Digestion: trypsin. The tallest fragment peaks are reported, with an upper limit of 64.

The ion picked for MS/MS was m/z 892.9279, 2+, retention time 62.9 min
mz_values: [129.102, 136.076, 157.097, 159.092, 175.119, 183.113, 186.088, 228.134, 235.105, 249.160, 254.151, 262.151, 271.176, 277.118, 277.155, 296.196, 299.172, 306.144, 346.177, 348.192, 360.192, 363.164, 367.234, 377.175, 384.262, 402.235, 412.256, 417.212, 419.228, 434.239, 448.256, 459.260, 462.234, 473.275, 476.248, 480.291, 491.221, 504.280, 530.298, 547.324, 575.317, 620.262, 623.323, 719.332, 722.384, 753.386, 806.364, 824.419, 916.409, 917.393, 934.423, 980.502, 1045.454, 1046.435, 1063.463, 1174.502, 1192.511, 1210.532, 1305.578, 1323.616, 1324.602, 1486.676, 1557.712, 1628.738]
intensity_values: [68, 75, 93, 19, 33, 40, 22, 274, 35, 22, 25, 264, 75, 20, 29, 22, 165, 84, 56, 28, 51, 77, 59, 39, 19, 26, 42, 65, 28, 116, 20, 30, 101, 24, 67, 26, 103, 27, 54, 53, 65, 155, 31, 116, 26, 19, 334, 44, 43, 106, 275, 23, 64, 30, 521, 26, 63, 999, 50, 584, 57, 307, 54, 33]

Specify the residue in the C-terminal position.
Arginine, R.

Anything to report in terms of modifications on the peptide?
No modification to report.

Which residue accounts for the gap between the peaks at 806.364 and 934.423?
The residue mass of glutamine (Q) is 128.059, which matches the gap of 128.059.

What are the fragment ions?
175.12 y1 | 262.15 y2 | 377.18 y3 | 491.22 y4 | 620.26 y5 | 719.33 y6 | 806.36 y7 | 934.42 y8 | 1063.46 y9 | 1210.53 y10 | 1323.62 y11 | 1486.68 y12 | 1557.71 y13 | 157.10 b2 | 228.13 b3 | 299.17 b4 | 462.23 b5 | 575.32 b6 | 722.38 b7 | 916.41 y8-H2O | 917.39 y8-NH3 | 1045.45 y9-H2O | 1046.44 y9-NH3 | 1192.51 y10-H2O | 129.10 a2 | 271.18 a4 | 434.24 a5 | 547.32 a6 | 235.11 int AY | 249.16 int YL-CO | 277.12 int FE | 277.16 int YL | 306.14 int AAY | 348.19 int AYL | 419.23 int AAYL | 136.08 immonium Y

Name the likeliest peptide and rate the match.
GVAAYLFEQSVENDSR 0.99

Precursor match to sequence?
The mass error is +2.0 ppm, as the calculated m/z is 892.9261.

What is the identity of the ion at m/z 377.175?
m/z 377.175 is identified as y3, representing the last 3 residues (DSR), charge 1+.